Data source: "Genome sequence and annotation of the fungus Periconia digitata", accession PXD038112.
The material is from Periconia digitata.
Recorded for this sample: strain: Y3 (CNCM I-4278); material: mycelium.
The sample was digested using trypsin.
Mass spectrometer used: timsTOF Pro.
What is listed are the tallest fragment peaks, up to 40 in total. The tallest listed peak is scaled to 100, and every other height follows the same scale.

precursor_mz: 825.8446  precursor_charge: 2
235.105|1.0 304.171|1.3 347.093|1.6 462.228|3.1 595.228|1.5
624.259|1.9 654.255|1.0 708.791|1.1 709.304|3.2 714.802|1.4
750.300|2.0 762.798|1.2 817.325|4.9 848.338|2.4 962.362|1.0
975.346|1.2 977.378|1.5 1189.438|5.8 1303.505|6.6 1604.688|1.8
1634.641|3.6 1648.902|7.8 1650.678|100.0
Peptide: YAINPDESHDAC(+57.02)MK [very likely]
Calculated monoisotopic mass: 1649.6814 Da
Matched intensity: 83%
Bonds covered: 6 of 13
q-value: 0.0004
From protein: 1,3-beta-glucanosyltransferase (PDIGIT_LOCUS12004, A0A9W4XPG9)
Termini: one end was not made by the enzyme
Peak labels: 1650.678 -> prec; 1303.505 -> y11; 1189.438 -> y10; 817.325 -> prec-NH3++; 462.228 -> b4; 848.338 -> y7; 624.259 -> y5; 595.228 -> y10++; 977.378 -> y8; 708.791 -> y12++; 235.105 -> b2